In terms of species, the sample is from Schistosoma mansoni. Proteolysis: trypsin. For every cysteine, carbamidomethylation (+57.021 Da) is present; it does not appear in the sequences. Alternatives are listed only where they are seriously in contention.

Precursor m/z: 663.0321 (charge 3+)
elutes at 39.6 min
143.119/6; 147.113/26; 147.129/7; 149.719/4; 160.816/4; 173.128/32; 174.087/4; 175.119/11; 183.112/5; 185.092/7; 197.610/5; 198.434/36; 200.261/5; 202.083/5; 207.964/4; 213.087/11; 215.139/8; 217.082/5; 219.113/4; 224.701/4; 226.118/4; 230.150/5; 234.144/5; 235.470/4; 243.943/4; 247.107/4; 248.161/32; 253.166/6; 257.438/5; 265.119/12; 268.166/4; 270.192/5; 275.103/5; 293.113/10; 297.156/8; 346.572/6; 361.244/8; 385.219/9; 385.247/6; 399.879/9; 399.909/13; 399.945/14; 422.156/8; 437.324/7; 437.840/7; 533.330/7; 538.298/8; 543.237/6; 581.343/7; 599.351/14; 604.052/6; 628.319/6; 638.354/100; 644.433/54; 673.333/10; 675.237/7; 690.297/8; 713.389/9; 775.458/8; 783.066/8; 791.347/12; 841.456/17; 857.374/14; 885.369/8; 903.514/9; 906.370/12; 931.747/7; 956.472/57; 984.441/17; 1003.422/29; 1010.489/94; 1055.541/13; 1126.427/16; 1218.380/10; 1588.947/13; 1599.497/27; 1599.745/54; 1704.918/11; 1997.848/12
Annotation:
y1: 147.113
y2-H2O: 230.150
y2: 248.161
b2-NH3: 253.166
b2: 270.192
y3: 361.244
b3: 385.219
y5: 533.330
b5-H2O: 581.343
b5: 599.351
b6: 713.389
y7: 775.458
b7: 841.456
y8: 903.514
b8: 956.472
What it could be:
* LRDLTNQDKQEITALTK | 99%
Modifications: none; Molecular formula: C84H147N25O30; Calculated mass: 1986.0746 Da; Error: -0.0 ppm; Backbone bonds with an ion: 12 of 16; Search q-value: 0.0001; Protein match: Dynactin subunit 1 (A0A3Q0KPL2); Stretches of unproven order: L1-R2, L4-T5, E11-I12, T13-A14